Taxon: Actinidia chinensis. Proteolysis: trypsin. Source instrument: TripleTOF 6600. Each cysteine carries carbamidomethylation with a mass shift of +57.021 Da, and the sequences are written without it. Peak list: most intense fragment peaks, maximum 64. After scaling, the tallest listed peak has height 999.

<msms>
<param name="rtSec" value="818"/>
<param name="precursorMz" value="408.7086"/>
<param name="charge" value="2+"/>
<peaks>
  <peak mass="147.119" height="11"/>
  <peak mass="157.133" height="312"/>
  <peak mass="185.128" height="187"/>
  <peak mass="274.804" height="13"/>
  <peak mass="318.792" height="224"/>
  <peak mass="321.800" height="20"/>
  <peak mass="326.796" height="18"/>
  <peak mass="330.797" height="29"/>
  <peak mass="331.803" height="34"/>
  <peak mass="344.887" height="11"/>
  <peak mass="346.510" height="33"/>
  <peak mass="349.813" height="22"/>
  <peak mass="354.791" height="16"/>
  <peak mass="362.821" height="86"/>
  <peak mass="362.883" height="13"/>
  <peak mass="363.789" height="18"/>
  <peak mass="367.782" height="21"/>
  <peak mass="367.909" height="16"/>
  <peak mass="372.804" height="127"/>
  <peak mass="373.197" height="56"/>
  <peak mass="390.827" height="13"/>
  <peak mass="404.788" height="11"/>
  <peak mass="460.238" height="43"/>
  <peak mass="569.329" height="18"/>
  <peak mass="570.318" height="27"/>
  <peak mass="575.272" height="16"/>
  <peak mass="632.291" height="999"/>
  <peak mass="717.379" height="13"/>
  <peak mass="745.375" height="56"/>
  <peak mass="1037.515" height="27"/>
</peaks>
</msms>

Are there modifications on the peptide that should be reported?
No, none to report.

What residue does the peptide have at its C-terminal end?
Lysine, symbol K.

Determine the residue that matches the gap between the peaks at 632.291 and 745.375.
With a residue mass of 113.084, leucine or isoleucine (L/I) matches the gap of 113.084.

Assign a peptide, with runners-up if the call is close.
ALGDSPEK
Conf.: 99%

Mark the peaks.
  157.133 a2
  185.128 b2
  373.197 y7(2+)
  460.238 y4
  575.272 y5
  632.291 y6
  745.375 y7

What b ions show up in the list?
b2.

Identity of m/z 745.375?
Ion: y7. m/z: 745.375. Corresponds to the last 7 residues (LGDSPEK), charge 1+.

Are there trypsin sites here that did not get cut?
Zero missed sites.